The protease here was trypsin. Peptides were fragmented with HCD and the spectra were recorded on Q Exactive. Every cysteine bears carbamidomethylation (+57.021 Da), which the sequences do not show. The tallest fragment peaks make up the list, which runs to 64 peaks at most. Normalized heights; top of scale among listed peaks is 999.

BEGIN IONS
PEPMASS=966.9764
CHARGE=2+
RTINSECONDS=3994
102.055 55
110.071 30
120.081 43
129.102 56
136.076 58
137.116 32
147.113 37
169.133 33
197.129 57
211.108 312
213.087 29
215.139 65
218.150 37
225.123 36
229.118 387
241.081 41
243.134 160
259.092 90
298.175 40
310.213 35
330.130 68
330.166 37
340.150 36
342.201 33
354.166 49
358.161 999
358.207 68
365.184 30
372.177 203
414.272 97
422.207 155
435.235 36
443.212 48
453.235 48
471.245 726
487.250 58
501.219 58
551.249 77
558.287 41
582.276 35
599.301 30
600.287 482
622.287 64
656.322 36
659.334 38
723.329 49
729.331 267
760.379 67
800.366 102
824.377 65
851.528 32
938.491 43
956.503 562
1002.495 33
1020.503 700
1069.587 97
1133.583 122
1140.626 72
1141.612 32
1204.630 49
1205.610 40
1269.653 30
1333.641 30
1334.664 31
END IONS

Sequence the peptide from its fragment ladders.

The precursor appears at m/z 966.9764 with charge 2+; its neutral mass is 1931.938 Da.

y ladder, read from the C-terminal end, beginning with water plus a proton (19.018):
y1 147.113: +128.095 = K
y2 218.150: +71.037 = A
y3 365.184: +147.034 = M(+15.99)
y4 422.207: +57.023 = G
y5 551.249: +129.042 = E
y6 622.287: +71.038 = A
y7 723.329: +101.042 = T
y8 824.377: +101.048 = T
y10 1020.503: +196.126 = a gap consistent with P + V
y11 1133.583: +113.080 = L/I
y12 1204.630: +71.047 = A
Subtracting the last y ion from MH+: 728.32 = residues left unassigned

b ladder as read from the N-terminus, with a proton (1.007) as the base:
b2 229.118: +228.111 = a gap consistent with D + L/I, or E + V, or M + P
b3 358.161: +129.043 = E
b4 471.245: +113.084 = L/I
b5 600.287: +129.042 = E
b6 729.331: +129.044 = E
b7 800.366: +71.035 = A

Reading, N- to C-terminus: [228.111]ELEEAL[196.126]TTAEGM[Oxidation]AK (unresolved stretches are given as masses). Mass does not tell L from I, so L stands for either.

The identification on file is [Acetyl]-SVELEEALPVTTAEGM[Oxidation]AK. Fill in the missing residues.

228.111 Da is [Acetyl]-SV, whose residues add up to 228.111.
196.126 Da is PV, whose residues add up to 196.121.
Its calculated mass is 1931.940 Da, and the precursor gives 1931.938.

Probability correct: 99%
Interpreted peaks:
a1	102.06
y1-H2O	129.10
y1	147.11
internal-PV-CO	169.13
internal-PV	197.13
b2-H2O	211.11
internal-EL-CO	215.14
y2	218.15
internal-EL-H2O	225.12
b2	229.12
internal-EE-H2O	241.08
internal-EL	243.13
internal-EE	259.09
internal-PVT	298.18
internal-LPV	310.21
internal-EEA	330.13
a3	330.17
b3-H2O	340.15
internal-VEL	342.20
internal-ELE-H2O	354.17
b3	358.16
y4-CH4SO	358.21
y3	365.18
internal-ELE	372.18
y4	422.21
internal-LEEA	443.21
b4-H2O	453.24
b4	471.25
y5-CH4SO	487.25
internal-ELEE	501.22
y5	551.25
y11-H2O++	558.29
b5-H2O	582.28
internal-PVTTAE	599.30
b5	600.29
y6	622.29
y7-CH4SO	659.33
y7	723.33
b6	729.33
y8-CH4SO	760.38
b7	800.37
y8	824.38
y10-CH4SO	956.50
y10-H2O	1002.50
y10	1020.50
y11-CH4SO	1069.59
y11	1133.58
y12-CH4SO	1140.63
y12	1204.63